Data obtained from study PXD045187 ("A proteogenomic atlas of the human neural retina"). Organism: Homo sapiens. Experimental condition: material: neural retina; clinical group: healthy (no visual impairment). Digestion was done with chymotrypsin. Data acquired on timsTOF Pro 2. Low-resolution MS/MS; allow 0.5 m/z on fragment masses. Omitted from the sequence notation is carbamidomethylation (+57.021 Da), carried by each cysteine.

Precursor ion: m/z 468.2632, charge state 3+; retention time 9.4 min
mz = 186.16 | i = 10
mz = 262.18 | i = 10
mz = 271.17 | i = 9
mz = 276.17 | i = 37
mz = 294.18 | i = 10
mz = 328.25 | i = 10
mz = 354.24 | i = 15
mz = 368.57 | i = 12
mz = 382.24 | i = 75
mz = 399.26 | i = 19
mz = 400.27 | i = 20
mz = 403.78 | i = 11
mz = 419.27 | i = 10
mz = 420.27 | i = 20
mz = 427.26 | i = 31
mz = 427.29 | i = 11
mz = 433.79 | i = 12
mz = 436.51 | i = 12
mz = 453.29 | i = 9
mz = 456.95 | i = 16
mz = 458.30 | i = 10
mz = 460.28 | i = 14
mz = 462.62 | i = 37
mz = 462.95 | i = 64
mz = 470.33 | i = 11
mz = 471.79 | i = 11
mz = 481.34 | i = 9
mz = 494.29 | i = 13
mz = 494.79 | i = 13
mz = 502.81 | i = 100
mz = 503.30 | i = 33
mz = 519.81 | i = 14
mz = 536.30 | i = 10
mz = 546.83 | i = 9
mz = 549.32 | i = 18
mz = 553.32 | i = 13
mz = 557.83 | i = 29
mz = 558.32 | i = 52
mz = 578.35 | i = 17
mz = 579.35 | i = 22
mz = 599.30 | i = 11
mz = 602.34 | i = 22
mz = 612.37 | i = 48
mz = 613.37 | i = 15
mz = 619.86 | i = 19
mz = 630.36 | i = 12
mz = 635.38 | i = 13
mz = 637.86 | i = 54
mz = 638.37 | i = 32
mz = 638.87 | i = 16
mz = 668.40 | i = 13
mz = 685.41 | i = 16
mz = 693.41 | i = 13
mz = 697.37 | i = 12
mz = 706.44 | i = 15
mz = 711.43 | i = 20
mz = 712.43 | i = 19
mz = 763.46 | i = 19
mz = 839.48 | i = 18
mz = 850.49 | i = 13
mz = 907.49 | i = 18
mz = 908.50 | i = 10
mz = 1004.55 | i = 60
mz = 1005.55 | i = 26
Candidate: KAAQPGSGKGKVQF, probability 99%
Formula: C62H103N19O18
Theoretical neutral mass: 1401.7728 Da
Precursor mass error: -3.6 ppm
Explained intensity: 42%
Cleavages seen: 10 of 13
Protein: Lupus La protein (SSB, P05455)
Protein positions: 344-357
Taxon: Homo sapiens
Neutral mass: 1401.768 Da
Termini: one end was not made by the enzyme
Order taken from the database: G10-V12, Q13-F14
Peak identities: 294.18 -> y2, 578.35 -> y5, 706.44 -> y6, 763.46 -> y7, 382.24 -> y7^2, 850.49 -> y8, 907.49 -> y9, 1004.55 -> y10, 502.81 -> y10^2, 602.34 -> y12^2, 637.86 -> y13^2, 271.17 -> b3, 399.26 -> b4, 553.32 -> b6, 697.37 -> b8, 536.30 -> b6-17, 276.17 -> y2-18 or b9^3, 462.62 -> prec-18^3, 908.50 -> y9 iso1, 1005.55 -> y10 iso1